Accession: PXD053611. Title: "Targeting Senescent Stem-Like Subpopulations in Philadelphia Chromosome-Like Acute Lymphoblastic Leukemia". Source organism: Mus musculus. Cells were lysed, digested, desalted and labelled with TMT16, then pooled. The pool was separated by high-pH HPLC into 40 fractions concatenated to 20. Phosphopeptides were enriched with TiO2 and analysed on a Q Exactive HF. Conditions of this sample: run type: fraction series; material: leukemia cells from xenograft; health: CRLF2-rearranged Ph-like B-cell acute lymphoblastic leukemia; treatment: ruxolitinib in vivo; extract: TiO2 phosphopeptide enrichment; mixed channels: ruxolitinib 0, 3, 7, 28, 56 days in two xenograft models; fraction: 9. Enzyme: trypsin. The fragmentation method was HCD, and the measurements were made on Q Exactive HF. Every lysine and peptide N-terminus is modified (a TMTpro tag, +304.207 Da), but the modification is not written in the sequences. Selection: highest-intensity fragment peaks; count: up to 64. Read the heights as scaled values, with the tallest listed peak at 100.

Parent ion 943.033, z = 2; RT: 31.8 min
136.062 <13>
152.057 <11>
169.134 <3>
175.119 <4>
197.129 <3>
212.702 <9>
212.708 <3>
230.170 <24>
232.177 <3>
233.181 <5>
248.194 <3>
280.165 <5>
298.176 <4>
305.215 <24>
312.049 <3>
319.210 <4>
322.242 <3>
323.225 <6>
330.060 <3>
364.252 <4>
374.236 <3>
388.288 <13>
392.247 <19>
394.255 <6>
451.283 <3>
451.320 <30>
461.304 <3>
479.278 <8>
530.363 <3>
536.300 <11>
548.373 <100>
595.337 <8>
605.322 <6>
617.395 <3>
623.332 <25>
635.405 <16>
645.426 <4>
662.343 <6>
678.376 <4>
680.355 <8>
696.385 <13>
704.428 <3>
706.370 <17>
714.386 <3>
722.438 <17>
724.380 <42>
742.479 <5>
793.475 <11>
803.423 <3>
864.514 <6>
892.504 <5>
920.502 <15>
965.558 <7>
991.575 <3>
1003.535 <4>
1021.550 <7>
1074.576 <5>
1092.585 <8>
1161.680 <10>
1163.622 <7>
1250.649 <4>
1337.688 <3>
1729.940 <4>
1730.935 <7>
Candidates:
1. SSGSTPVTAASSPK [0.99]
Calculated mass: 1884.0450 Da | Explained intensity: 74% | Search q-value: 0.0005 | Taxon: Mus musculus | Neutral mass: 1884.051 Da | Stretches of unproven order: P6-V7
Marked peaks:
136.062 <13> "none"
152.057 <11> "none"
169.134 <3> "int(PV-CO)"
175.119 <4> "none"
197.129 <3> "int(PV)"
212.702 <9> "none"
212.708 <3> "none"
230.170 <24> "none"
232.177 <3> "none"
233.181 <5> "none"
248.194 <3> "none"
280.165 <5> "int(TPV-H2O)"
298.176 <4> "int(TPV)"
305.215 <24> "cleaved tag"
312.049 <3> "none"
319.210 <4> "none"
322.242 <3> "none"
323.225 <6> "none"
330.060 <3> "none"
364.252 <4> "a1+"
374.236 <3> "none"
388.288 <13> "none"
392.247 <19> "b1+"
394.255 <6> "none"
451.283 <3> "a2+"
451.320 <30> "y1+"
461.304 <3> "none"
479.278 <8> "b2+"
530.363 <3> "y2-H2O+"
536.300 <11> "b3+"
548.373 <100> "y2+"
595.337 <8> "a4+"
605.322 <6> "b4-H2O+"
617.395 <3> "y3-H2O+"
623.332 <25> "b4+"
635.405 <16> "y3+"
645.426 <4> "none"
662.343 <6> "none"
678.376 <4> "none"
680.355 <8> "none"
696.385 <13> "a5+"
704.428 <3> "y4-H2O+"
706.370 <17> "b5-H2O+"
714.386 <3> "none"
722.438 <17> "y4+"
724.380 <42> "b5+"
742.479 <5> "none"
793.475 <11> "y5+"
803.423 <3> "b6-H2O+"
864.514 <6> "y6+"
892.504 <5> "a7+"
920.502 <15> "b7+"
965.558 <7> "y7+"
991.575 <3> "none"
1003.535 <4> "b8-H2O+"
1021.550 <7> "b8+"
1074.576 <5> "b9-H2O+"
1092.585 <8> "b9+"
1161.680 <10> "y9+"
1163.622 <7> "b10+"
1250.649 <4> "b11+"
1337.688 <3> "b12+"
1729.940 <4> "none"
1730.935 <7> "none"